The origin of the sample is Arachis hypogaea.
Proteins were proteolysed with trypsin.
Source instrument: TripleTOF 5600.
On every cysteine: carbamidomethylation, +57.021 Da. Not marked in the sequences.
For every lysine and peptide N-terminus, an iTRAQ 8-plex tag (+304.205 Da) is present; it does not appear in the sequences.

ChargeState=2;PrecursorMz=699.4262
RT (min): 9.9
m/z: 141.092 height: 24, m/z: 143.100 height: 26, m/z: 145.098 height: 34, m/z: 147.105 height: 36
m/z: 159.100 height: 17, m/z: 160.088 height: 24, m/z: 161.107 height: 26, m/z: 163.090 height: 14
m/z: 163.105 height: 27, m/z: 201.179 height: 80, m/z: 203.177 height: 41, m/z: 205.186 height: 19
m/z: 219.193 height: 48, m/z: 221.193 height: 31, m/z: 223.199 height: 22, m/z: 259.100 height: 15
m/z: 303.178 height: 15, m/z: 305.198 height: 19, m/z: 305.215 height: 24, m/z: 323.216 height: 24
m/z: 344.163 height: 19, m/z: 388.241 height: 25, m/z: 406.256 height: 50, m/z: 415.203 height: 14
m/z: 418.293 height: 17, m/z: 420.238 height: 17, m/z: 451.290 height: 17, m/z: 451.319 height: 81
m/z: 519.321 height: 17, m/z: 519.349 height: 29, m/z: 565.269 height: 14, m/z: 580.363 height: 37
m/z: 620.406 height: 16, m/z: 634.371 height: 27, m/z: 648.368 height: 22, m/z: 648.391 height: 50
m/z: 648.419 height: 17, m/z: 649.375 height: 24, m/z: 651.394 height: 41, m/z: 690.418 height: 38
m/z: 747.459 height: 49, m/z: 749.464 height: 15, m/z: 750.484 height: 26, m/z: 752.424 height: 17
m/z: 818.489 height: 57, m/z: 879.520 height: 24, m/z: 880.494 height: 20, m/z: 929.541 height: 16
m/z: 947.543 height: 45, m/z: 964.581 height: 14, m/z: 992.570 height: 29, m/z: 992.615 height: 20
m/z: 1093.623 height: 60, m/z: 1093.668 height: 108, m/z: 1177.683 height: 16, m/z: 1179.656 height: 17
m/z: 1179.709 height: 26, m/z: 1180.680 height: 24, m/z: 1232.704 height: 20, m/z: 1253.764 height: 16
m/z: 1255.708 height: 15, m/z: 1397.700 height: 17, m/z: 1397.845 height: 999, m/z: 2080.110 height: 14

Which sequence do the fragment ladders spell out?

At charge 2+, a precursor m/z of 699.4262 gives a neutral mass of 1396.838 Da.

Starting from water plus a proton (19.018), the y series reads from the C-terminus:
y1 451.319: +432.301 = K(+304.21)
y2 580.363: +129.044 = E
y3 651.394: +71.031 = A
y5 879.520: +228.126 = a gap that could be D + L/I, or E + V
Gap between the last y ion and the whole peptide (MH+): 518.33 = a gap that could be L/I + T, after taking off the terminal +304.21

b series, read from the N-terminus, starting from a proton (1.007):
b1 406.256: +405.249 = T with the terminal +304.21
b2 519.349: +113.093 = L/I
b3 648.391: +129.042 = E
b4 747.459: +99.068 = V
b5 818.489: +71.030 = A
b6 947.543: +129.054 = E
Remaining mass between the last b ion and MH+ - H2O: 432.29 = K(+304.21)

The match is the peptide TLEVAEK. Its calculated mass is 1396.839 Da. Telling L from I takes more than these masses.

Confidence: secure
Peak assignments: {"1397.85": "parent", "451.32": "y1", "818.49": "b5", "648.39": "b3", "406.26": "b1", "747.46": "b4", "947.54": "b6", "651.39": "y3", "690.42": "parent-H2O 2+", "580.36": "y2", "519.35": "b2", "634.37": "y3-NH3", "879.52": "y5", "305.22": "intact tag", "929.54": "b6-H2O"}